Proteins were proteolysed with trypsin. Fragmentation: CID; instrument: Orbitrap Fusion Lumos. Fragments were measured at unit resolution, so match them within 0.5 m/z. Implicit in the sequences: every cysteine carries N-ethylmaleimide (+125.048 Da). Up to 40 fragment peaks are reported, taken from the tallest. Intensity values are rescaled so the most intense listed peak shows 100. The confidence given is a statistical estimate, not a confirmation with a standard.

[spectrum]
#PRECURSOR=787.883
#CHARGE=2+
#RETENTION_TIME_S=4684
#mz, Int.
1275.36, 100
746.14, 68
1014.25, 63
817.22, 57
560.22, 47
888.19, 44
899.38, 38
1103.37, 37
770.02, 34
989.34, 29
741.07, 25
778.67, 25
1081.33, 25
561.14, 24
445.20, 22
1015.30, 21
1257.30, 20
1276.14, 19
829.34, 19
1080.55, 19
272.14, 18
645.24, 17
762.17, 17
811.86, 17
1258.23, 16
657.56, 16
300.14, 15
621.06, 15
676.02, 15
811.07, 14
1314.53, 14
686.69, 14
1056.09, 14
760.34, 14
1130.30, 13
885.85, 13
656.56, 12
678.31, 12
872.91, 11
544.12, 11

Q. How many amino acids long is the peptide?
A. 14 residues long.

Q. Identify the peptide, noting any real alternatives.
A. WLGDNTAAWDQLGK
ID confidence: firm, 99%

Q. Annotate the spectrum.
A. a2 (272.14), b2 (300.14), y4 (445.20), y5 (560.22), b7-NH3 (741.07), y6 (746.14), p-H2O(2+) (778.67), b8-H2O (811.07), y7 (817.22), b8 (829.34), y8 (888.19), y9 (989.34), y10 (1103.37), b10 (1130.30), y12 (1275.36)